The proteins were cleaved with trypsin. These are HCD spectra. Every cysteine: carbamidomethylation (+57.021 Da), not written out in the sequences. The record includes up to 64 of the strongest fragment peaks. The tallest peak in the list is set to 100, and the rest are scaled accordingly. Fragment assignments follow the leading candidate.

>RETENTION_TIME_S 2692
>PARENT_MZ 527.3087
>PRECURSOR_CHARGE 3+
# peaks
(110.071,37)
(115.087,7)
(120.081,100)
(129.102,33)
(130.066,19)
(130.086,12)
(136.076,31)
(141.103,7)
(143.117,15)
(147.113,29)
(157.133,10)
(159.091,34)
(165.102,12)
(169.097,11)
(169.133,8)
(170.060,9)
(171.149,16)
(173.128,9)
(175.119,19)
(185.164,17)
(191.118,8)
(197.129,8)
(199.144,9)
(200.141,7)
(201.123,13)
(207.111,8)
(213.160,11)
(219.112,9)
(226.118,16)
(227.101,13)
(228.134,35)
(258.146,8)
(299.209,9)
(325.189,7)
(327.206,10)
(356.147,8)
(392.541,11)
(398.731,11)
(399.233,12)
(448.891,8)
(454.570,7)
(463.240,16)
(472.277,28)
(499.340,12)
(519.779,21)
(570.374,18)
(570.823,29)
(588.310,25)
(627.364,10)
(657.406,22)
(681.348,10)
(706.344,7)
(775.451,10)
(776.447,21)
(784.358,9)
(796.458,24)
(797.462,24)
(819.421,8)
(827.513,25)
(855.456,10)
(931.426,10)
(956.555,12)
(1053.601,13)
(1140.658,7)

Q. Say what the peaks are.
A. 228.134 b3, 129.102 y1-H2O, 147.113 y1, 570.823 y11++, 827.513 y8, 657.406 y6, 570.374 y5, 1053.601 y10, 956.555 y9, 130.086 y1-NH3, 627.364 y12++, 327.206 b4, 299.209 a4, 258.146 internal GLS, 1140.658 y11, 200.141 a3

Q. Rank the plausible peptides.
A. GGLVISPEGLSPAVRK
Match confidence: very strong